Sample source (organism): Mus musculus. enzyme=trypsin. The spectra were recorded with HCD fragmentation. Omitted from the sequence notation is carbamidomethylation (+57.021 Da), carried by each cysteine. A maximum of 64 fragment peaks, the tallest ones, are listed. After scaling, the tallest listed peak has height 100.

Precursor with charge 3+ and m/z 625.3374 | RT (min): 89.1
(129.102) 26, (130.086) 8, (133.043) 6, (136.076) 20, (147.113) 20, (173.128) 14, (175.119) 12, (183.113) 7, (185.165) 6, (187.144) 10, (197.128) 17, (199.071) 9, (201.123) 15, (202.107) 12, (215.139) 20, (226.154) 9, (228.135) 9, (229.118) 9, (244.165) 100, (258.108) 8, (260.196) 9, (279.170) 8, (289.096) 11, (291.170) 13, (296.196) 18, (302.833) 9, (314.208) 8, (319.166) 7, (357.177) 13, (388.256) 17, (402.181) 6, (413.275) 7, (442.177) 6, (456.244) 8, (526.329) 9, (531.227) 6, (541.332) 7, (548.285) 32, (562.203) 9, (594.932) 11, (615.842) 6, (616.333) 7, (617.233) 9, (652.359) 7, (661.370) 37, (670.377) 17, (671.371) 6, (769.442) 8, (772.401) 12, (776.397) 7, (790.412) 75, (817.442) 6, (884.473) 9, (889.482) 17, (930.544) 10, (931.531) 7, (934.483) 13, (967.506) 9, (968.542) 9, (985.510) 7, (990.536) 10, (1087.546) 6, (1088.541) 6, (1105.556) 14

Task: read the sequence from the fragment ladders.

Neutral mass 1872.990 Da (precursor m/z 625.3374, 3+).

Start at 19.018 (water plus a proton) and follow the y series from the C-terminus:
y1 147.113: +128.095 = K
y2 260.196: +113.083 = L/I
y? 388.256: +128.060 = a gap that may be Q, or A + G (this step gives no order)
y? 548.285: +160.029 = C(+57.02)
y? 661.370: +113.085 = L/I
y? 790.412: +129.042 = E
y? 889.482: +99.070 = V
y? 990.536: +101.054 = T
y? 1105.556: +115.020 = D
Gap between the last y ion and the whole peptide (MH+): 768.44 = a gap of unknown composition

We read the b series from the N-terminus, starting from a proton (1.007):
b2 215.139: +214.132 = a gap that may be L/I + T (this step gives no order)
b3 314.208: +99.069 = V
b4 413.275: +99.067 = V
b5 541.332: +128.057 = Q
b6 670.377: +129.045 = E
b7 769.442: +99.065 = V
b8 884.473: +115.031 = D

Sequence with mass gaps: <gap 214.132>VVQEVDTVELC<gap 128.060>LK. Any L could be I.

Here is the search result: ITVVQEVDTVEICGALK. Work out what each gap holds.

214.132: IT, 214.132 by calculation
128.060: GA, 128.059 by calculation
The whole peptide comes to 1872.987 Da, against 1872.990 measured.

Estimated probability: 0.99
Ion assignments: 147.113 = y1, 260.196 = y2, 388.256 = y4, 548.285 = y5, 661.370 = y6, 790.412 = y7, 889.482 = y8, 990.536 = y9, 1105.556 = y10, 215.139 = b2, 314.208 = b3, 413.275 = b4, 541.332 = b5, 670.377 = b6, 769.442 = b7, 884.473 = b8, 129.102 = y1-H2O, 130.086 = y1-NH3, 772.401 = y7-H2O, 1087.546 = y10-H2O, 197.128 = b2-H2O, 296.196 = b3-H2O, 967.506 = b9-H2O, 187.144 = a2, 173.128 = internal TV-CO, 183.113 = internal TV-H2O, 201.123 = internal TV, 228.135 = internal VQ, 229.118 = internal EV, 258.108 = internal QE, 289.096 = internal CGA, 357.177 = internal VQE, 402.181 = internal ICGA, 456.244 = internal VVQE, 133.043 = immonium C(cam), 1088.541 = y10-H2O M+1